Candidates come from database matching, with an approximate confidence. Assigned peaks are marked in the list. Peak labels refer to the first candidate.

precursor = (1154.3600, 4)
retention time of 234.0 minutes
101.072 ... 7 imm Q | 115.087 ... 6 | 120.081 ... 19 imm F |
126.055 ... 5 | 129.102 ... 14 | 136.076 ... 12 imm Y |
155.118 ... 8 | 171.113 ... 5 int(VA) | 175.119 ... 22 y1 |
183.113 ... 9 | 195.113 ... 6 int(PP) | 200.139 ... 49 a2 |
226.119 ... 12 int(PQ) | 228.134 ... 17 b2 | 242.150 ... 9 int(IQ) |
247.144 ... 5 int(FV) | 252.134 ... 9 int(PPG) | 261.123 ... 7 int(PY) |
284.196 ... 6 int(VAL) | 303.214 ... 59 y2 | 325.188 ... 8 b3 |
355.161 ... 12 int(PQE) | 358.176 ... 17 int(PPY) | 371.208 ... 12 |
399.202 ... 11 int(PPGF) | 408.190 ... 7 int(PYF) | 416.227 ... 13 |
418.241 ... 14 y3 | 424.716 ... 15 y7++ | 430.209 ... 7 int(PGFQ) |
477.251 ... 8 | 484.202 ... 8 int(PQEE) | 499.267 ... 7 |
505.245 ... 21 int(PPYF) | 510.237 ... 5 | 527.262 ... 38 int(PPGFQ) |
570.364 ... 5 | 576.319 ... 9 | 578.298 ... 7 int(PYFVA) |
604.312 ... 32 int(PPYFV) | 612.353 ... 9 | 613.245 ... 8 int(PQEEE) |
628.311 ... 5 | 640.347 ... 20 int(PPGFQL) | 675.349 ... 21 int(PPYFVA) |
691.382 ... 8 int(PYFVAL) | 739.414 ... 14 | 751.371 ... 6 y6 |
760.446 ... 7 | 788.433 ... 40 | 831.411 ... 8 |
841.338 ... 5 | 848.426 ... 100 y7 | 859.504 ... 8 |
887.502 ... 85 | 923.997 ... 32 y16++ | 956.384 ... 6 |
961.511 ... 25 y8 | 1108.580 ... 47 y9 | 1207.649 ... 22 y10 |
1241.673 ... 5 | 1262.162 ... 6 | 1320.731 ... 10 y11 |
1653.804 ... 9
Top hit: NIPPYFVALVPQEEELDDQKIQVTPPGFQLVFLPFADDKR isolated at M+1 - strong
Mods: none
Chemical formula: C216H326N50O62
Calculated monoisotopic mass: 4612.3894 Da
Explained intensity: 71%
From protein: X-ray repair cross-complementing protein 6 (XRCC6, P12956)
Organism: Homo sapiens
Stretches of unproven order: N1-I2, P4-T24, P25-Q29, F35-D37

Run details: Species: Homo sapiens. Experimental condition: material: peripheral blood mononuclear cells; treatment: inflammatory stimulation; extract: nuclear proteins; method: Q Exactive LC-MS/MS. Digestion was done with trypsin. Fragmentation method: HCD.